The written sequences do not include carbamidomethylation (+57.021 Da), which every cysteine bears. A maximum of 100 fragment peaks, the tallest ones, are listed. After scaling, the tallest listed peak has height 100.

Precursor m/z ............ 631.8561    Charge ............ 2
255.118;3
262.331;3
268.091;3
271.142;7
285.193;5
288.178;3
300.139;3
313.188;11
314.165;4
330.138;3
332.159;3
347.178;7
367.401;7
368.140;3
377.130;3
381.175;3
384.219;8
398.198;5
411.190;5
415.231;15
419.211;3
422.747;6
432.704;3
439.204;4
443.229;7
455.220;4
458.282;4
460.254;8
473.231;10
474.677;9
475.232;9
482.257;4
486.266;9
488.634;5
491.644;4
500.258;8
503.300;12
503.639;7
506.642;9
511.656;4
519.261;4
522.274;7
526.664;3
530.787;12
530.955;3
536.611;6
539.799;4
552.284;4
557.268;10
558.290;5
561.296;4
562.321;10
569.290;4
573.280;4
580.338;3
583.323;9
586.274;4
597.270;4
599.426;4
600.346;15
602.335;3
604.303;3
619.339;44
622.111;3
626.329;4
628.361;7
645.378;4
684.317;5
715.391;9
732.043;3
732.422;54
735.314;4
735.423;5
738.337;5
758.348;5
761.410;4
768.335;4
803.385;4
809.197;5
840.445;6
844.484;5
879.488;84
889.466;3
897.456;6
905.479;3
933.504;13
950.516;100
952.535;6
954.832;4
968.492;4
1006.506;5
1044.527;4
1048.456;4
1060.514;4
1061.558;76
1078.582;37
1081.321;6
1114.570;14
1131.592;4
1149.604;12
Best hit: LAQAFLGSNTLK (confidence 99%)
Modified residues: none
Chemical formula: C57H95N15O17
Monoisotopic mass: 1261.7030 Da
Mass error: -4.3 ppm
Intensity explained: 53%
Precursor neutral mass: 1261.698 Da
Residues the ladder does not order: S8-K12
What each peak is: y5 = 562.321, y6 = 619.339, y7 = 732.422, y8 = 879.488, y9 = 950.516, y10 = 1078.582, y10++ = 539.799, y11 = 1149.604, b3 = 313.188, b4 = 384.219, y7-NH3 = 715.391, y9-NH3 = 933.504, y10-NH3 = 1061.558, y10-H2O++ = 530.787, y11-H2O = 1131.592, a3 = 285.193, int QAFL = 460.254

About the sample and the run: The protease used was trypsin. Spectra were acquired on timsTOF Pro.